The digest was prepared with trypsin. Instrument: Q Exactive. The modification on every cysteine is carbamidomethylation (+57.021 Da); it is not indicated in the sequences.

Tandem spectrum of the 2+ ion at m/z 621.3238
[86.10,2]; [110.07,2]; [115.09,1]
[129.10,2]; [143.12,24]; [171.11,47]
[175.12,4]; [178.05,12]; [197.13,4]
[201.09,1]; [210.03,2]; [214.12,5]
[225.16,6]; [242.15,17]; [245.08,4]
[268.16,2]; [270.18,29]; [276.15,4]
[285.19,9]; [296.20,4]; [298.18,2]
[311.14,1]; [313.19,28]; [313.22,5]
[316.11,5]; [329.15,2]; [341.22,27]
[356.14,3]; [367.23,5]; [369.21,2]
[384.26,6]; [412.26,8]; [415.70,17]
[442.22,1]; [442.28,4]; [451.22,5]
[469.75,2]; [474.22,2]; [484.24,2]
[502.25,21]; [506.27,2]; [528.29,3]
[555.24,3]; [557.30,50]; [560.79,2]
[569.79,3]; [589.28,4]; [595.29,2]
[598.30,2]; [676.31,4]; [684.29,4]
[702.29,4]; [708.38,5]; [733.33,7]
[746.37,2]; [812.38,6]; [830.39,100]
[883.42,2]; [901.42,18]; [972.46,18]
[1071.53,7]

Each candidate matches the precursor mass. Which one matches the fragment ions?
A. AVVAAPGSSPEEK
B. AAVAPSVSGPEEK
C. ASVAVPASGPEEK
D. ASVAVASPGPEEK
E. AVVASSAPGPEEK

Answer: A, AVVAAPGSSPEEK. Series b and y, matched ions: 15 for A, 4 for B, 2 for C, 2 for D and 9 for E.

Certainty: firm
Annotation:
y1-H2O	129.10
a2	143.12
b2	171.11
internal VAA	242.15
b3	270.18
y2	276.15
a4	313.22
internal PGSS	329.15
b4	341.22
internal PEE	356.14
a5	384.26
b5	412.26
y8^2+	415.70
y9^2+	451.22
y4-H2O	484.24
y4	502.25
internal PGSSPE	555.24
y5	589.28
y6	676.31
y7	733.33
y8-H2O	812.38
y8	830.39
y9-H2O	883.42
y9	901.42
y10	972.46
y11	1071.53